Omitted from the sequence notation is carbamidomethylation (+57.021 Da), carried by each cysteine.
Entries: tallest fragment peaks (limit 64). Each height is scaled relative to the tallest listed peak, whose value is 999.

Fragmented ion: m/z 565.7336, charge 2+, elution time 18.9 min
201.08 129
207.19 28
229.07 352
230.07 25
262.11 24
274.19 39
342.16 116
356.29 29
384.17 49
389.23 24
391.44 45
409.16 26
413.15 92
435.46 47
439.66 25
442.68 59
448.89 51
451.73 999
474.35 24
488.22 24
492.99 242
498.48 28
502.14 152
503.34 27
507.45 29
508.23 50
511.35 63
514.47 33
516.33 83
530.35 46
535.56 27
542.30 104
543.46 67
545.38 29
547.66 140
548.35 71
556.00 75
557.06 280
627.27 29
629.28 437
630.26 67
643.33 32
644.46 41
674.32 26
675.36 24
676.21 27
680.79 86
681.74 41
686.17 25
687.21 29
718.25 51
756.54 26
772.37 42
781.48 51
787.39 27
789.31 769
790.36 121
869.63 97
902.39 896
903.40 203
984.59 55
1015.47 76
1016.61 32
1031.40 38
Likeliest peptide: VEICSECHP (confidence 99%)
Formula: C45H71N13O17S2
Theoretical neutral mass: 1129.4532 Da
Error: -0.5 ppm
Backbone bonds with an ion: 7 of 8
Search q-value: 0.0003
Protein match: Large ribosomal subunit protein bL31 (rpmE, Q03223)
Protein positions: 33-41
Taxon: Bacillus subtilis
Termini: one end was not made by the enzyme
Fragment ions:
413.15 y3
542.30 y4
629.28 y5
789.31 y6
902.39 y7
451.73 y7^2
1031.40 y8
516.33 y8^2
229.07 b2
342.16 b3
502.14 b4
718.25 b6
1015.47 b8
201.08 a2
557.06 precursor-H2O^2
503.34 b4 M+1
630.26 y5 M+1
790.36 y6 M+1
903.40 y7 M+1
1016.61 b8 M+1

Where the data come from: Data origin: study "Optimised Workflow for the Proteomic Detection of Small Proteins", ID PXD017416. Organism: Bacillus subtilis subsp. subtilis str. 168. Experimental condition: strain: 168 trp+; material: cells (intracellular proteins); extract: Arg-C digest; method: LTQ Orbitrap Elite, CID. Fragmentation by CID. Fragments were measured at unit resolution, so match them within 0.5 m/z.